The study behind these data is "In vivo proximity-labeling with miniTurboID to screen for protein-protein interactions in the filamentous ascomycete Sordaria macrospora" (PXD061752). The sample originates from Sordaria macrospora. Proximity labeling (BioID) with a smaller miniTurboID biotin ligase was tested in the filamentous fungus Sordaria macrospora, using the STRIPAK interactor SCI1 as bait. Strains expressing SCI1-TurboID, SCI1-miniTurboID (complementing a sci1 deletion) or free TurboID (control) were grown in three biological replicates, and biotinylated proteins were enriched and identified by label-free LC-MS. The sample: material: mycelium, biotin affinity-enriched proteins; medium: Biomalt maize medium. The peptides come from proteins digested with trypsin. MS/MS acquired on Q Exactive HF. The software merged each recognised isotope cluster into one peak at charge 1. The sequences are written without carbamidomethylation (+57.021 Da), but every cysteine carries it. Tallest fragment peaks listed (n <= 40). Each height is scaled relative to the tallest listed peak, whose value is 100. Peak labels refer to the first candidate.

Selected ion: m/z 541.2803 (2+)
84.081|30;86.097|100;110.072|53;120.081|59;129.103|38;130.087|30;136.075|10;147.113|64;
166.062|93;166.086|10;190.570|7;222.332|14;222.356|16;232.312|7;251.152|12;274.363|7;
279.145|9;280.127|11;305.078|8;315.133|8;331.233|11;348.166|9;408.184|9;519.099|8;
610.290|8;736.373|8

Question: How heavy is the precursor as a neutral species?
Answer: 1080.546 Da, i.e. (m/z − 1.00728) × 2.

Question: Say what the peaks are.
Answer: 147.113 y1 +K, 331.233 y3 +AL, 166.062 b1 +(fo)-H, 279.145 b2 +I, 408.184 b3 +E, 129.103 y1-H2O, 130.087 y1-NH3, 251.152 a2, 84.081 imm K-NH3, 86.097 imm L/I, 110.072 imm H

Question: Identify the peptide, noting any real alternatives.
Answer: (fo)-HIELDDALK
Conf.: 90%

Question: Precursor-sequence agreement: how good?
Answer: The calculated m/z is 541.2798, so the error is +0.8 ppm.

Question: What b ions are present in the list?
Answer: b1, b2 and b3.

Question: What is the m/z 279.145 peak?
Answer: m/z 279.145 represents b2, namely the first 2 residues (HI), charge 1+.

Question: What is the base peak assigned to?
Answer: The annotation at m/z 86.097 is imm L/I, which stands for the immonium ion of leucine or isoleucine.